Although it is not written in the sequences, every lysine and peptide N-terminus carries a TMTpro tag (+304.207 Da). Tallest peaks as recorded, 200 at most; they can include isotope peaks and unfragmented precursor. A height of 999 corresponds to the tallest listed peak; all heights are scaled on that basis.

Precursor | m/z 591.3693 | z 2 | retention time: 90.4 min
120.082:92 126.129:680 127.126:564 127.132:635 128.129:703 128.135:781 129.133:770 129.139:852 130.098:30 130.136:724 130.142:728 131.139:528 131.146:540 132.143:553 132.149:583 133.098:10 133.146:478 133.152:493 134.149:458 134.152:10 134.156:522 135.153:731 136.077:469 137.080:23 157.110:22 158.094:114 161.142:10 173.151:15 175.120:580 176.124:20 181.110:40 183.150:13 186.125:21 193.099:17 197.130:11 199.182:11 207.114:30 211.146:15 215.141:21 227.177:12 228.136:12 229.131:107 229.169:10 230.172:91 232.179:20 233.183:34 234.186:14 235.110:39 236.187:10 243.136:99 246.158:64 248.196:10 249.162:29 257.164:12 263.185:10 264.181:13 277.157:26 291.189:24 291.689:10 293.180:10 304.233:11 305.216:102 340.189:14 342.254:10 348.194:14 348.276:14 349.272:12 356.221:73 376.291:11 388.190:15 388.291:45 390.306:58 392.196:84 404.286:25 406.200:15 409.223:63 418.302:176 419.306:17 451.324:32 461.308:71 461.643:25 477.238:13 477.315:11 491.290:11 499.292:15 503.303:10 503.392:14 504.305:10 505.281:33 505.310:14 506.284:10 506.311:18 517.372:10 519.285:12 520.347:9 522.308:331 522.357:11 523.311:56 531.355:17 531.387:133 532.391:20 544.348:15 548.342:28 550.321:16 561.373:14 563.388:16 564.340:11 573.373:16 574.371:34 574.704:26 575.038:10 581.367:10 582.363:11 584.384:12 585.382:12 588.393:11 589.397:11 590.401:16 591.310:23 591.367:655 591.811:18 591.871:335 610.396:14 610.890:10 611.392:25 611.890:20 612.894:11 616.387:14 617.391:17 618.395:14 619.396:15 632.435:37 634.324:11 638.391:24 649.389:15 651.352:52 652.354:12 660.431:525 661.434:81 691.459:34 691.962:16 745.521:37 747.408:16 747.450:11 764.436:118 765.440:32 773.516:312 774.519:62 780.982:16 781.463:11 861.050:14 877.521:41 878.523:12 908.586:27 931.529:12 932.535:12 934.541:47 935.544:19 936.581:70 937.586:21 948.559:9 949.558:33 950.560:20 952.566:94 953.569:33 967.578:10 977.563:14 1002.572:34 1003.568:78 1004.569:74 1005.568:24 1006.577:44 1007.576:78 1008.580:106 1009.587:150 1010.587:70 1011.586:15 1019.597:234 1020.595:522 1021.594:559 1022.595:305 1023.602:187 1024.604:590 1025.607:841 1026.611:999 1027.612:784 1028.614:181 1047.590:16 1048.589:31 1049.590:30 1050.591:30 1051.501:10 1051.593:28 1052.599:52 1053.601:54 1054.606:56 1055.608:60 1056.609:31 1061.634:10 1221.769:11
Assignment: ILELYAR
ID confidence: 70%
Runners-up: LLELYAR (confidence 25%)
Neutral mass: 1180.724 Da
Peak annotations, assuming the first: reporter = 129.14; reporter = 128.14; reporter = 129.13; reporter = 135.15; reporter = 130.14; reporter = 130.14; reporter = 128.13; reporter = 126.13; prec²⁺ = 591.37; reporter = 127.13; reporter = 132.15; y1 = 175.12; reporter = 127.13; reporter = 132.14; reporter = 131.15; reporter = 131.14; b3 = 660.43; reporter = 134.16; reporter = 133.15; reporter = 133.15; Imm-Y = 136.08; reporter = 134.15; prec²⁺ 13C = 591.87; y4 = 522.31; b4 = 773.52; b1 = 418.30; b2 = 531.39; y6 = 764.44; y1-NH3 = 158.09; y2-NH3 = 229.13; whole tag = 305.22; y3-NH3 = 392.20; b3 13C = 661.43; int. LEL = 356.22; b5 = 936.58; y2 = 246.16; y3 = 409.22; b4 13C = 774.52; a1 = 390.31; y4 13C = 523.31; y5 = 651.35; a3 = 632.44; a4 = 745.52; y4-NH3 = 505.28; y6 13C = 765.44; a5 = 908.59; Imm-Y 13C = 137.08; y1-H2O = 157.11; b5 13C = 937.59; b2 13C = 532.39; y1 13C = 176.12; b1 13C = 419.31; y6-NH3 = 747.41; int. ELY = 406.20; int. ELY-H2O = 388.19; a2 = 503.39; int. LYA = 348.19; int. ELYA = 477.24; int. LELY = 519.29; y5 13C = 652.35; y5-NH3 = 634.32; prec-H2O²⁺ = 582.36; reporter = 134.15; y4-NH3 13C = 506.28

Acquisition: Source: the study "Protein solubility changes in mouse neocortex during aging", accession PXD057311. The biological source of the sample is Mus musculus. Recorded for this sample: run type: fraction series; material: neocortex; fraction: basic pH fraction 20. Digestion: trypsin. The fragmentation method was HCD, and the measurements were made on Orbitrap Exploris 480.